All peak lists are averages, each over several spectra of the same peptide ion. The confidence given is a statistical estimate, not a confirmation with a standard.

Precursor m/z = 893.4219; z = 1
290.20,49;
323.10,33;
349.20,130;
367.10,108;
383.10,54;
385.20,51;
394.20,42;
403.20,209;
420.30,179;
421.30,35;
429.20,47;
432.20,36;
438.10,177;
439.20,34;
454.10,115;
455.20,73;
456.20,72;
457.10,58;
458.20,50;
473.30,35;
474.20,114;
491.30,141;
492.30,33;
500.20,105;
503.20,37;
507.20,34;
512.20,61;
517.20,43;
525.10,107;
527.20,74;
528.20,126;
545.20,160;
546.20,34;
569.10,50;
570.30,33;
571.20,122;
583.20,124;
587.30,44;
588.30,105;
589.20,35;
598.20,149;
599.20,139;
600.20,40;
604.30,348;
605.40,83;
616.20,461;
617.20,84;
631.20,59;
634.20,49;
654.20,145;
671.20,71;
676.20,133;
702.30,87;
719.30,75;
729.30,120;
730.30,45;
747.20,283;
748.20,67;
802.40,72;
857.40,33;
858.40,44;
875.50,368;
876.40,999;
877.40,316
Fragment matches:
prec-17	876.40
b6	616.20
prec-18	875.50
y6	604.30
b7	747.20
b3	403.20
y4	420.30
b5	545.20
b6-18	598.20
y5	491.30
y3	349.20
b7-18	729.30
b4	474.20
a6	588.30
b6 isotope	617.20
y6 isotope	605.40
b7 isotope	748.20
b7-18 isotope	730.30
y4 isotope	421.30
b5 isotope	546.20
y5 isotope	492.30
Assignment: C(cam)ELAAAMK (0.99)
Chemical formula: C36H64N10O12S2; Theoretical neutral mass: 892.4147 Da; Intensity explained: 56%; Cleavages seen: 6 of 7; Species: Gallus gallus

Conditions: The analysed material came from Gallus gallus. Spectra were acquired by CID fragmentation. MS2 resolution: low (0.5 m/z tolerance).